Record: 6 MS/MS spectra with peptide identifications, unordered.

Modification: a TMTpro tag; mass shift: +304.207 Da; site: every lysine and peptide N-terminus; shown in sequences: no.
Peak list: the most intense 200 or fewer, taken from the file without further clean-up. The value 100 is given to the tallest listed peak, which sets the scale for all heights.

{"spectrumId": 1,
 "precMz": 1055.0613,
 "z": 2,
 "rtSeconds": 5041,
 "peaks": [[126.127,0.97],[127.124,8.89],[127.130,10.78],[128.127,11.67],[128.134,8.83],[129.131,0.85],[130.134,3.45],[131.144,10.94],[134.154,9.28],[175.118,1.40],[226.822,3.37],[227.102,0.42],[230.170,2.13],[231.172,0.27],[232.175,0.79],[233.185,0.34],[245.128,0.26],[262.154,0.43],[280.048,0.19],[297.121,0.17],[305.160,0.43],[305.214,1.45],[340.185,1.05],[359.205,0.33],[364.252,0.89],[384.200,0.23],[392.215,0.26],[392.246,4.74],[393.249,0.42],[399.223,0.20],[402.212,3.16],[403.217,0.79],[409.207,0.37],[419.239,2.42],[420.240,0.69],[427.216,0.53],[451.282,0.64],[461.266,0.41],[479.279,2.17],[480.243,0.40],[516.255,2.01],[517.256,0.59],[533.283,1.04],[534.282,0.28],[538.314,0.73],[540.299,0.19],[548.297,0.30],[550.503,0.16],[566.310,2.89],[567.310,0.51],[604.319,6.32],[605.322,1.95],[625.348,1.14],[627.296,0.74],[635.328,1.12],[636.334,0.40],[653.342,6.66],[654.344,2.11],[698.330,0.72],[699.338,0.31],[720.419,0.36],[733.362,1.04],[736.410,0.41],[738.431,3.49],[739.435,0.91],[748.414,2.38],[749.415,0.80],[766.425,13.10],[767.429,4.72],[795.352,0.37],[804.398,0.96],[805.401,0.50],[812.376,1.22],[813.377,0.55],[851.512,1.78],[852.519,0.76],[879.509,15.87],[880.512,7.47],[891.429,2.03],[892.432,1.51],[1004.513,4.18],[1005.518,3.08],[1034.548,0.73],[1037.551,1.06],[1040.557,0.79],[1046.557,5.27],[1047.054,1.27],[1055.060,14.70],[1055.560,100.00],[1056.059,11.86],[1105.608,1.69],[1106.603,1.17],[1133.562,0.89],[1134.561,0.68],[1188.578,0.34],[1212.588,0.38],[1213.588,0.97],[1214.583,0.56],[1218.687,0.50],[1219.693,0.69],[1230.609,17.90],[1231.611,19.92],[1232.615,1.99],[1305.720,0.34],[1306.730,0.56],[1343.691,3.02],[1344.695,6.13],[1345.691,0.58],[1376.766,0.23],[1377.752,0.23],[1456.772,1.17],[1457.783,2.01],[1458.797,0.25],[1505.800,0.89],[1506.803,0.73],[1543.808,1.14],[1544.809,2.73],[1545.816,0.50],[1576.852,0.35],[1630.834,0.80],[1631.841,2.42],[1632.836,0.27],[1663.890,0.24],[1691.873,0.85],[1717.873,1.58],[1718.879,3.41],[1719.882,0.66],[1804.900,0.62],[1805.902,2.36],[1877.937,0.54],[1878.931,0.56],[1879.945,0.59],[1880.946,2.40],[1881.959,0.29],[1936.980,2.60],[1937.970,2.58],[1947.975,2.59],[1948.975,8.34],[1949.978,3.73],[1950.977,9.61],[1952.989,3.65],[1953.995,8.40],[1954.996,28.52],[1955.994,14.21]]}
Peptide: SSSSLLPELSAEANPFR - 99%
Peak labels: 126.127 [reporter], 127.124 [reporter], 127.130 [reporter], 128.127 [reporter], 128.134 [reporter], 129.131 [reporter], 130.134 [reporter], 131.144 [reporter], 134.154 [reporter], 175.118 [y1], 227.102 [internal PE], 245.128 [internal PF], 305.160 [y2-NH3], 305.214 [intact tag], 340.185 [internal LPE], 364.252 [a1], 392.246 [b1], 393.249 [b1 iso1], 402.212 [y3-NH3], 403.217 [y3-NH3 iso1], 419.239 [y3], 420.240 [y3 iso1], 427.216 [internal PELS], 451.282 [a2], 461.266 [b2-H2O], 479.279 [b2], 516.255 [y4-NH3], 517.256 [y4-NH3 iso1], 533.283 [y4], 534.282 [y4 iso1], 538.314 [a3], 548.297 [b3-H2O], 566.310 [b3], 567.310 [b3 iso1], 604.319 [y5], 605.322 [y5 iso1], 625.348 [a4], 627.296 [internal PELSAE], 635.328 [b4-H2O], 636.334 [b4-H2O iso1], 653.342 [b4], 654.344 [b4 iso1], 733.362 [y6], 738.431 [a5], 739.435 [a5 iso1], 748.414 [b5-H2O], 749.415 [b5-H2O iso1], 766.425 [b5], 767.429 [b5 iso1], 804.398 [y7], 805.401 [y7 iso1], 851.512 [a6], 852.519 [a6 iso1], 879.509 [b6], 880.512 [b6 iso1], 891.429 [y8], 892.432 [y8 iso1], 1004.513 [y9], 1005.518 [y9 iso1], 1055.060 [parent^2], 1105.608 [b8], 1106.603 [b8 iso1], 1133.562 [y10], 1134.561 [y10 iso1], 1212.588 [y11-H2O], 1213.588 [y11-NH3], 1214.583 [y11-NH3 iso1], 1218.687 [b9], 1219.693 [b9 iso1], 1230.609 [y11], 1231.611 [y11 iso1], 1232.615 [y11 iso2], 1305.720 [b10], 1343.691 [y12], 1376.766 [b11], 1456.772 [y13], 1457.783 [y13 iso1], 1458.797 [y13 iso2], 1505.800 [b12], 1506.803 [b12 iso1], 1543.808 [y14], 1630.834 [y15], 1717.873 [y16]

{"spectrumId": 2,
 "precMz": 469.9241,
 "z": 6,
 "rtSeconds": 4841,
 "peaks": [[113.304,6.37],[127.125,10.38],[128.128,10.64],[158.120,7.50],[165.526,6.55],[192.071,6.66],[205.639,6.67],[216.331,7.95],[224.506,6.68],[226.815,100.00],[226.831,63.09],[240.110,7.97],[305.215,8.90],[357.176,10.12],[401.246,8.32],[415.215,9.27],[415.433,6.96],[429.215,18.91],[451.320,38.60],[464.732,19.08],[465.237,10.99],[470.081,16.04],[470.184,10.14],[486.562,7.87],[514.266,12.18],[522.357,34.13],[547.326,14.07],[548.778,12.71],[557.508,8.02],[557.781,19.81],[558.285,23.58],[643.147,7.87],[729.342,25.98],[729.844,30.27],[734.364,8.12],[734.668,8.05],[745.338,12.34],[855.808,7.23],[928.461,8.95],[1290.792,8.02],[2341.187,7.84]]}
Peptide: HYDHAVSPMDVALDIGPGLAK - 90%
Peak labels: 127.125 [reporter], 128.128 [reporter], 305.215 [intact tag], 429.215 [b4^2], 451.320 [y1], 464.732 [b5^2], 465.237 [b5^2 iso1], 486.562 [b10^3], 514.266 [b6^2], 522.357 [y2], 548.778 [b7-H2O^2], 557.781 [b7^2], 558.285 [b7^2 iso1], 729.342 [b10^2], 729.844 [b10^2 iso1], 928.461 [b5]

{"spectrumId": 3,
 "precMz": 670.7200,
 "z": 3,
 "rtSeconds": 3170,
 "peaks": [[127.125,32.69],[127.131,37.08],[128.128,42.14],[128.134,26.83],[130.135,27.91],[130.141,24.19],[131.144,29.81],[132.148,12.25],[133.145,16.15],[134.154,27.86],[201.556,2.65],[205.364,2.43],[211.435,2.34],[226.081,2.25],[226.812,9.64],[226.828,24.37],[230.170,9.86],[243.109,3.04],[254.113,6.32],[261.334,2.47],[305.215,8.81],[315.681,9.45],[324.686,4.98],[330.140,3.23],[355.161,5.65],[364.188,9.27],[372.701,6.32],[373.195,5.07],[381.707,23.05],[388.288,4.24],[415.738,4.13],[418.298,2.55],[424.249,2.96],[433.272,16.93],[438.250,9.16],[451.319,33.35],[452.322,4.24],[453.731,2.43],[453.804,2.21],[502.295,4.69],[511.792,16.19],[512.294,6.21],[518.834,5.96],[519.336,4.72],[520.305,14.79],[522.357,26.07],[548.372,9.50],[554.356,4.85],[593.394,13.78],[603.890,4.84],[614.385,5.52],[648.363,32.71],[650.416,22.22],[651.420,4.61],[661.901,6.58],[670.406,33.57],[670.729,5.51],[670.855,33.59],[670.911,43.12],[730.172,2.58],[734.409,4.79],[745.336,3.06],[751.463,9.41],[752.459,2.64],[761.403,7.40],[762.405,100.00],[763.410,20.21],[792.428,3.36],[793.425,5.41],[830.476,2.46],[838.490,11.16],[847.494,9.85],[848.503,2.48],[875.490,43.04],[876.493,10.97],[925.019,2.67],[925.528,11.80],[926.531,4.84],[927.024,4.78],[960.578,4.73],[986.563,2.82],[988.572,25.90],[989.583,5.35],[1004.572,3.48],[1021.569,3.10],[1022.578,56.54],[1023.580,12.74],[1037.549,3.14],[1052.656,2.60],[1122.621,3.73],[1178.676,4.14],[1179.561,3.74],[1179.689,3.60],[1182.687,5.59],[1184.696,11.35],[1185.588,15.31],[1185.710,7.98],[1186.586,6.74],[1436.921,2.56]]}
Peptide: GASQNIIPSSTGAAK - 99%
Peak labels: 127.125 [reporter], 127.131 [reporter], 128.128 [reporter], 128.134 [reporter], 130.135 [reporter], 130.141 [reporter], 131.144 [reporter], 132.148 [reporter], 133.145 [reporter], 134.154 [reporter], 243.109 [internal QN], 305.215 [intact tag], 330.140 [internal SQN], 433.272 [b2], 451.319 [y1], 452.322 [y1 iso1], 502.295 [b3-H2O], 511.792 [y8^2], 512.294 [y8^2 iso1], 520.305 [b3], 522.357 [y2], 593.394 [y3], 648.363 [b4], 650.416 [y4], 651.420 [y4 iso1], 734.409 [a5], 751.463 [y5], 762.405 [b5], 763.410 [b5 iso1], 838.490 [y6], 847.494 [a6], 848.503 [a6 iso1], 875.490 [b6], 876.493 [b6 iso1], 925.528 [y7], 926.531 [y7 iso1], 960.578 [a7], 988.572 [b7], 989.583 [b7 iso1], 1004.572 [y8-H2O], 1022.578 [y8], 1023.580 [y8 iso1]

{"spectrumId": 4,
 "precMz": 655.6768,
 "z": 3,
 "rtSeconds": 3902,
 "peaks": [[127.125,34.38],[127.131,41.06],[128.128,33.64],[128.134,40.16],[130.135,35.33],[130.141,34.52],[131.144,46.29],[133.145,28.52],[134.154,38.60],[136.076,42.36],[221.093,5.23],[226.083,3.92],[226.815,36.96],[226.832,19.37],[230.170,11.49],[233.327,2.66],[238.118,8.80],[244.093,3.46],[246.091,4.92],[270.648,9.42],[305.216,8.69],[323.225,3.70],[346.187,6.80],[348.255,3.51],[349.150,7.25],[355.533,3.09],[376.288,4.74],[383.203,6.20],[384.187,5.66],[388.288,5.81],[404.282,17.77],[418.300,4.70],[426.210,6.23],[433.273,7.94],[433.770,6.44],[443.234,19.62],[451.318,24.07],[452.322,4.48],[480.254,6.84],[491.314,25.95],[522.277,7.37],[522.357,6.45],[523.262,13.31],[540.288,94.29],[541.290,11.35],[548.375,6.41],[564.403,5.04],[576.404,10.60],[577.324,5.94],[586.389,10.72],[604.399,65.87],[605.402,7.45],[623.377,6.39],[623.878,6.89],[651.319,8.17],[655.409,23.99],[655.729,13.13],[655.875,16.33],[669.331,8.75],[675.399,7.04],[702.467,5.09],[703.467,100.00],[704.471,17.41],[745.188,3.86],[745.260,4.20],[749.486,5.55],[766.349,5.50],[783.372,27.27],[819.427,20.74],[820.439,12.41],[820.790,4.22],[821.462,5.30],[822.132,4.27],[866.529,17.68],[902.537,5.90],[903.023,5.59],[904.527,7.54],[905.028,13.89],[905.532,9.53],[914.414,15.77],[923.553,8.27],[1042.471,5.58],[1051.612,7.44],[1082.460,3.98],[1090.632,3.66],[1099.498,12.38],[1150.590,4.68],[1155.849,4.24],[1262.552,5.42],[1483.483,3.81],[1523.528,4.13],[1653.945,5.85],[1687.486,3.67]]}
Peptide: VSLVYGQMNEPPGNR - 99%
Peak labels: 127.125 [reporter], 127.131 [reporter], 128.128 [reporter], 128.134 [reporter], 130.135 [reporter], 130.141 [reporter], 131.144 [reporter], 133.145 [reporter], 134.154 [reporter], 136.076 [Y immonium], 221.093 [internal YG], 226.083 [internal NE-H2O], 244.093 [internal NE], 246.091 [internal MN], 270.648 [y5^2], 305.216 [intact tag], 346.187 [y3], 349.150 [internal YGQ], 376.288 [a1], 404.282 [b1], 426.210 [y4-NH3], 443.234 [y4], 491.314 [b2], 523.262 [y5-NH3], 540.288 [y5], 541.290 [y5 iso1], 576.404 [a3], 586.389 [b3-H2O], 604.399 [b3], 605.402 [b3 iso1], 651.319 [y6-H2O], 669.331 [y6], 703.467 [b4], 704.471 [b4 iso1], 766.349 [y7-NH3], 783.372 [y7], 866.529 [b5], 914.414 [y8], 923.553 [b6], 1042.471 [y9], 1051.612 [b7], 1082.460 [y10-NH3], 1099.498 [y10], 1262.552 [y11]

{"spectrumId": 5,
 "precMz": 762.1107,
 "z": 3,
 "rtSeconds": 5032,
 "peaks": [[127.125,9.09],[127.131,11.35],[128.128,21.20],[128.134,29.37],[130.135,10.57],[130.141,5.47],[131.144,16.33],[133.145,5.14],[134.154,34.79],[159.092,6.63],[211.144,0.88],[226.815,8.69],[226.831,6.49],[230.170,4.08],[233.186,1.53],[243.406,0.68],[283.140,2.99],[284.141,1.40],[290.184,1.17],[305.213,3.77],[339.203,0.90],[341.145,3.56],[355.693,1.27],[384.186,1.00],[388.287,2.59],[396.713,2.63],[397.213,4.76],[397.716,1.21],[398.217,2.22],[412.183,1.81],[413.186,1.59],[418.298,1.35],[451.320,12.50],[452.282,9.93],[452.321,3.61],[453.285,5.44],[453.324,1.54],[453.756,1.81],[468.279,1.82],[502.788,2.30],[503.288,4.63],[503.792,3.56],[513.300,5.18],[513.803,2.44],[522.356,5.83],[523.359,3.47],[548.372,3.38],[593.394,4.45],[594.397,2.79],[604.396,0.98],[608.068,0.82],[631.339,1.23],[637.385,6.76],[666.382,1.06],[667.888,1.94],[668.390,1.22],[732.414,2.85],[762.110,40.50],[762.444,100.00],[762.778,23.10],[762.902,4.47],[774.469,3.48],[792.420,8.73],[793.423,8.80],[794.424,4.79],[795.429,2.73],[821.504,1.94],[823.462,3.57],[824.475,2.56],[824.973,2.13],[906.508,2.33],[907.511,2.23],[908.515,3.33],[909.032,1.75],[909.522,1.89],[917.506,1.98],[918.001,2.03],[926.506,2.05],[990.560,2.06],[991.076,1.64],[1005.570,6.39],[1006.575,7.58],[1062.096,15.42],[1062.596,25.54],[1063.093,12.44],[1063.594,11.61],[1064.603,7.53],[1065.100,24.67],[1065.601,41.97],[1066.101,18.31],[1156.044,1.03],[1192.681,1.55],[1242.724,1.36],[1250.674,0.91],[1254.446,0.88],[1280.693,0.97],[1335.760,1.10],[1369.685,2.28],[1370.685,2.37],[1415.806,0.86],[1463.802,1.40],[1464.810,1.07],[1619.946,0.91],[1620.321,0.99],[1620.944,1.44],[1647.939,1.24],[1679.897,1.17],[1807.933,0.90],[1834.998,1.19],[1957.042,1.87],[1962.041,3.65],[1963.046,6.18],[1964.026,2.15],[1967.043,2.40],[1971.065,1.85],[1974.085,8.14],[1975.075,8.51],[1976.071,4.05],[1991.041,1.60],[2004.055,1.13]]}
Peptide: YNQLIRIEEALGEK - 90%
Peak labels: 127.125 [reporter], 127.131 [reporter], 128.128 [reporter], 128.134 [reporter], 130.135 [reporter], 130.141 [reporter], 131.144 [reporter], 133.145 [reporter], 134.154 [reporter], 305.213 [intact tag], 451.320 [y1], 452.321 [y1 iso1], 453.324 [y1 iso2], 468.279 [b1], 637.385 [y3], 666.382 [y9-NH3^2], 667.888 [b8^2], 668.390 [b8^2 iso1], 732.414 [b9^2], 762.110 [parent^3], 762.444 [parent^3 iso1], 762.778 [parent^3 iso2], 821.504 [y5], 823.462 [b4], 909.032 [y13^2], 917.506 [b13^2], 918.001 [b13^2 iso1], 1192.681 [y8], 1463.802 [b9], 1464.810 [b9 iso1], 1619.946 [a11], 1620.944 [a11 iso1], 1647.939 [b11]

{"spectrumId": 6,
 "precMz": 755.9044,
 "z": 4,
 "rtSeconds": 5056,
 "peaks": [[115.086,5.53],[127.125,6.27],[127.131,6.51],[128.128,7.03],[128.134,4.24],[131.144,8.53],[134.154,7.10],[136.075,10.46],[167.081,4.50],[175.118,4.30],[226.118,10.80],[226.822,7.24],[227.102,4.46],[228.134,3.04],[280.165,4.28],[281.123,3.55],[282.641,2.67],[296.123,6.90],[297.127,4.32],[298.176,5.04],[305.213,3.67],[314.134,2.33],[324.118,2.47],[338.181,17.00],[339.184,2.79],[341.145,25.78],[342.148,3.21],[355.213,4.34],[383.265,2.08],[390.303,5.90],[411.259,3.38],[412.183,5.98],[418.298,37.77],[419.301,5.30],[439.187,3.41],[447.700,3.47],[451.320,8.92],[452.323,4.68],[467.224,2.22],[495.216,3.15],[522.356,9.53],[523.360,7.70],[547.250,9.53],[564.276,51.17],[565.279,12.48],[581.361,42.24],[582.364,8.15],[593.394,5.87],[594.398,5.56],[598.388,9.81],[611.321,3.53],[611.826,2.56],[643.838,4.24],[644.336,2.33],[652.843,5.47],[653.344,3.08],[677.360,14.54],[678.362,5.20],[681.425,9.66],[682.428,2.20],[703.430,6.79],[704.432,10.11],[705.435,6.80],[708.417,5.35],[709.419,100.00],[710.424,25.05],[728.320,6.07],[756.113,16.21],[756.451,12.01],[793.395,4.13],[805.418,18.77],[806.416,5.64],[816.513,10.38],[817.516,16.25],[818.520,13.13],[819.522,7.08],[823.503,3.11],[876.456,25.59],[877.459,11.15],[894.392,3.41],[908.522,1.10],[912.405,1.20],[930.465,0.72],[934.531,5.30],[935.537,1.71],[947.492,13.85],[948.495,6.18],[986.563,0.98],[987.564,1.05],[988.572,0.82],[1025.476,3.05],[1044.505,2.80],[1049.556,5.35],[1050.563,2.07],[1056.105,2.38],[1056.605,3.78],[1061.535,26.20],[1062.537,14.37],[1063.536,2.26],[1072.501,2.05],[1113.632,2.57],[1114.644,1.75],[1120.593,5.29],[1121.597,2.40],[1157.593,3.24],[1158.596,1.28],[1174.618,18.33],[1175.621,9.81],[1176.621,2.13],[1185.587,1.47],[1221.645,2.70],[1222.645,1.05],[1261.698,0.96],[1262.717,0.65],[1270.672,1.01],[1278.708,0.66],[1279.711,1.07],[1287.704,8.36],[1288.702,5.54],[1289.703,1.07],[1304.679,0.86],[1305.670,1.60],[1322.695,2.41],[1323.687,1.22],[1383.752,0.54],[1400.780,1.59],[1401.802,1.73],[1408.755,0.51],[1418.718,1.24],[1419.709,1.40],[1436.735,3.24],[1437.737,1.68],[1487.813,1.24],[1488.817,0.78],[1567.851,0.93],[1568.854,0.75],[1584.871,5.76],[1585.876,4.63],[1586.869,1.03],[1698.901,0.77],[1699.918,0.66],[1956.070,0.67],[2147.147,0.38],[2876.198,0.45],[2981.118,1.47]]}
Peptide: LYQPQDATTNPSLILNAAQIPEYR - 99%
Peak labels: 127.125 [reporter], 127.131 [reporter], 128.128 [reporter], 128.134 [reporter], 131.144 [reporter], 134.154 [reporter], 136.075 [Y immonium], 175.118 [y1], 226.118 [internal QP], 227.102 [internal PE], 228.134 [internal LN], 280.165 [internal PSL-H2O], 282.641 [y4^2], 298.176 [internal PSL], 305.213 [intact tag], 338.181 [y2], 339.184 [y2 iso1], 341.145 [internal PQD], 342.148 [internal PQD iso1], 390.303 [a1], 411.259 [internal PSLI], 412.183 [internal PQDA], 418.298 [b1], 419.301 [b1 iso1], 467.224 [y3], 547.250 [y4-NH3], 564.276 [y4], 565.279 [y4 iso1], 581.361 [b2], 582.364 [b2 iso1], 677.360 [y5], 678.362 [y5 iso1], 681.425 [a3], 682.428 [a3 iso1], 709.419 [b3], 710.424 [b3 iso1], 805.418 [y6], 806.416 [y6 iso1], 876.456 [y7], 877.459 [y7 iso1], 930.465 [y8-NH3], 934.531 [b5], 935.537 [b5 iso1], 947.492 [y8], 948.495 [y8 iso1], 1044.505 [y9-NH3], 1049.556 [b6], 1050.563 [b6 iso1], 1061.535 [y9], 1062.537 [y9 iso1], 1063.536 [y9 iso2], 1120.593 [b7], 1121.597 [b7 iso1], 1157.593 [y10-NH3], 1158.596 [y10-NH3 iso1], 1174.618 [y10], 1175.621 [y10 iso1], 1176.621 [y10 iso2], 1221.645 [b8], 1222.645 [b8 iso1], 1270.672 [y11-NH3], 1287.704 [y11], 1288.702 [y11 iso1], 1289.703 [y11 iso2], 1304.679 [b9-H2O], 1305.670 [b9-NH3], 1322.695 [b9], 1323.687 [b9 iso1], 1383.752 [y12-NH3], 1400.780 [y12], 1418.718 [b10-H2O], 1419.709 [b10-NH3], 1436.735 [b10], 1437.737 [b10 iso1], 1487.813 [y13], 1488.817 [y13 iso1], 1567.851 [y14-NH3], 1568.854 [y14-NH3 iso1], 1584.871 [y14], 1585.876 [y14 iso1], 1586.869 [y14 iso2], 1698.901 [y15], 1699.918 [y15 iso1]

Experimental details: The digesting enzyme was trypsin. Measured on Orbitrap Fusion Lumos.